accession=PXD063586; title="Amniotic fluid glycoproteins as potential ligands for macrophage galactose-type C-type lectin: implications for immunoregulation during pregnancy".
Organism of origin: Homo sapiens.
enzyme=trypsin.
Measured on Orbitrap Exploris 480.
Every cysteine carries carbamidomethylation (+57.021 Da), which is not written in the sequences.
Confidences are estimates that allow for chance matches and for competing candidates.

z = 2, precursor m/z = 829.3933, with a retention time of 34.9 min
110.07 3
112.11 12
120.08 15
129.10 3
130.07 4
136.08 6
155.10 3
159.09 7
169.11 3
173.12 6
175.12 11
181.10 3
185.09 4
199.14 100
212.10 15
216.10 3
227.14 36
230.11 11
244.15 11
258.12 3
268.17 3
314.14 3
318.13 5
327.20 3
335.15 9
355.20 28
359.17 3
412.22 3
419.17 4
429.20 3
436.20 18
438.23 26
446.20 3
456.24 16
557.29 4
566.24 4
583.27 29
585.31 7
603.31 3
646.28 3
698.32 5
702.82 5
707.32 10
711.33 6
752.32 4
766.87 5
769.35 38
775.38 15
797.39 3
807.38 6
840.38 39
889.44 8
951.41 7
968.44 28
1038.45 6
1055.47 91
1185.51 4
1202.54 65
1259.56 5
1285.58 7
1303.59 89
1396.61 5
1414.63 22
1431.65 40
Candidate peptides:
- (+26.02)-SLQTFSQAWFTCR - 80%
Neutral mass: 1656.772 Da
Annotation:
| m/z | ion |
|---|---|
| 120.08 | imm. F |
| 175.12 | y1 |
| 199.14 | a2 |
| 212.10 | int. QT-H2O |
| 227.14 | b2 |
| 230.11 | int. QT |
| 318.13 | y2-NH3 |
| 327.20 | a3 |
| 335.15 | y2 |
| 355.20 | b3 |
| 419.17 | y3-NH3 |
| 436.20 | y3 |
| 438.23 | b4-H2O |
| 456.24 | b4 |
| 566.24 | y4-NH3 |
| 583.27 | y4 |
| 603.31 | b5 |
| 707.32 | y11-H2O²⁺ |
| 752.32 | y5-NH3 |
| 769.35 | y5 |
| 840.38 | y6 |
| 889.44 | b8 |
| 951.41 | y7-NH3 |
| 968.44 | y7 |
| 1038.45 | y8-NH3 |
| 1055.47 | y8 |
| 1185.51 | y9-NH3 |
| 1202.54 | y9 |
| 1285.58 | y10-H2O |
| 1303.59 | y10 |
| 1414.63 | y11-NH3 |
| 1431.65 | y11 |